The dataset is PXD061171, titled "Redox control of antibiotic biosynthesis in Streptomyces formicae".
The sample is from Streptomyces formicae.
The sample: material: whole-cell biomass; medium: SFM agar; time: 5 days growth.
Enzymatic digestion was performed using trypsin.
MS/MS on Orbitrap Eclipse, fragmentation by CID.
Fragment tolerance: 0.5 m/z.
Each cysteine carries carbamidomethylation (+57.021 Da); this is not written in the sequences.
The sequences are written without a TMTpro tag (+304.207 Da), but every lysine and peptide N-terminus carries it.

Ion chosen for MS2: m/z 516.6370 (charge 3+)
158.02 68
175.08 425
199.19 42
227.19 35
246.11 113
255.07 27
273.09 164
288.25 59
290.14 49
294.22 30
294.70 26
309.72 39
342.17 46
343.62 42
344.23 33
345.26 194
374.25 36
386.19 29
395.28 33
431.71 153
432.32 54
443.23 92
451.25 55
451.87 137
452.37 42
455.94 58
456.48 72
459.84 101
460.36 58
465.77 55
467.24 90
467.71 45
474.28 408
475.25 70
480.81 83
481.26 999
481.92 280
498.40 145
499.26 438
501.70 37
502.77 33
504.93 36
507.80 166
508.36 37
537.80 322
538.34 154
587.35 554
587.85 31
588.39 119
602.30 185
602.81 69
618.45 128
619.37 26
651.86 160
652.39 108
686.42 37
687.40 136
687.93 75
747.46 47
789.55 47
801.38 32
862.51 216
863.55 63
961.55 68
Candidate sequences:
1. TLVEDVLEVAR (confident, 99%)
Elemental formula: C62[13C]7H119N15[15N]2O22
Mass error: +0.0 ppm
Share of listed intensity explained: 57%
Bonds covered: 8 of 10
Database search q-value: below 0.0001
Stretches of unproven order: T1-V3
Assigned peaks: 481.26 (b6^2), 587.35 (y5), 175.08 (y1), 474.28 (y4), 537.80 (b7^2), 862.51 (b5), 345.26 (y3), 602.30 (b8^2), 651.86 (b9^2), 431.71 (b5^2), 687.40 (b10^2), 618.45 (b3), 246.11 (y2), 475.25 (y4 isotope), 961.55 (b6), 863.55 (b5 isotope), 465.77 (y8^2), 747.46 (b4), 686.42 (y6), 801.38 (y7), 294.22 (y5^2), 619.37 (b3 isotope)